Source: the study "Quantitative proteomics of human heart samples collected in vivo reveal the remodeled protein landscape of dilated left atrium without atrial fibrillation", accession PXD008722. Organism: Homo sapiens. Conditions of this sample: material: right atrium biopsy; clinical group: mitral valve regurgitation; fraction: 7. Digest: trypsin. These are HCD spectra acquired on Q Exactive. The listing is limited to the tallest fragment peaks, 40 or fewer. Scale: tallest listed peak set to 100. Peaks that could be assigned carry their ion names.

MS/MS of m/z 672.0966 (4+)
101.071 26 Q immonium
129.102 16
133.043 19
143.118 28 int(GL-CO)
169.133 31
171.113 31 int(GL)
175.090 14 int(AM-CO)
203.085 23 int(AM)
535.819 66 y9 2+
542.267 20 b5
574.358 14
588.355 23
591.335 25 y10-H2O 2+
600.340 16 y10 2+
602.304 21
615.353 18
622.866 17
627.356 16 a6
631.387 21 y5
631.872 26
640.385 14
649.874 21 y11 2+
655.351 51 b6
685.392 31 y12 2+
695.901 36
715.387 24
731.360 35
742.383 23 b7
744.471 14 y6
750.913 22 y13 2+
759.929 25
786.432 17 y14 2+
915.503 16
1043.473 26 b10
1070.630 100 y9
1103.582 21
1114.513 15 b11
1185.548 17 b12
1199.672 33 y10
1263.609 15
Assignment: RQAEGLSEDGAAMAVEPTQIQLSKR
Estimated confidence: very high
Error: +0.8 ppm | Cleavages seen: 12 of 24 | Source protein: Dystrophin (DMD, P11532) | Position in protein: 1931-1955 | Species: Homo sapiens | Order taken from the database: R1-G5, E8-G10, P17-Q19, Q21-R25